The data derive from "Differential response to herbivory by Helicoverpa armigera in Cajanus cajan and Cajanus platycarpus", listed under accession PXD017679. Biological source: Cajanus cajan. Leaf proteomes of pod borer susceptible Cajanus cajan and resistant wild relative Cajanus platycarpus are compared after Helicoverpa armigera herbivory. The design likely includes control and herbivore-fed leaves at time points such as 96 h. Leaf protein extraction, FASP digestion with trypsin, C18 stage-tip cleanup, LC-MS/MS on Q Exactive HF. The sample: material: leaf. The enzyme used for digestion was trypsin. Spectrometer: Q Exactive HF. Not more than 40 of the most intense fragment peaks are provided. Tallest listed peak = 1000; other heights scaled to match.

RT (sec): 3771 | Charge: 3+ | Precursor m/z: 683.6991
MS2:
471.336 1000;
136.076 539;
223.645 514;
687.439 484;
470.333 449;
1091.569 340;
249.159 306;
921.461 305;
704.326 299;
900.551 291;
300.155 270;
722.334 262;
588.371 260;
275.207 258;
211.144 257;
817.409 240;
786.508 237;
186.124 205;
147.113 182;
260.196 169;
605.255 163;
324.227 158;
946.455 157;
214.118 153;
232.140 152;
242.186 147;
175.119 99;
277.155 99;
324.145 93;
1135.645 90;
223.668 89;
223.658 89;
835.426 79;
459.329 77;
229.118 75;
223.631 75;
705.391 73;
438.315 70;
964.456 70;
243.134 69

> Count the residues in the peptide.
Number of residues: 18.

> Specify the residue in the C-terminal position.
K, lysine.

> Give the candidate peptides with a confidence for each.
EDSKYVIENANVVEAIKK
Chance of being right: 0.99

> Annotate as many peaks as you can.
136.076	Imm-Y
147.113	y1
186.124	internal NV-CO
214.118	internal NV
229.118	internal VE
242.186	internal IK
243.134	internal IE
275.207	y2
300.155	internal VEA
459.329	y4
588.371	y5
605.255	b5-H2O
687.439	y6
704.326	b6-H2O
722.334	b6
786.508	y7
817.409	b7-H2O
835.426	b7
900.551	y8
946.455	b8-H2O
964.456	b8

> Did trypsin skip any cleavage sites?
missed=2; after K4 and K17.

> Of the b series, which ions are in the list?
b6, b7 and b8.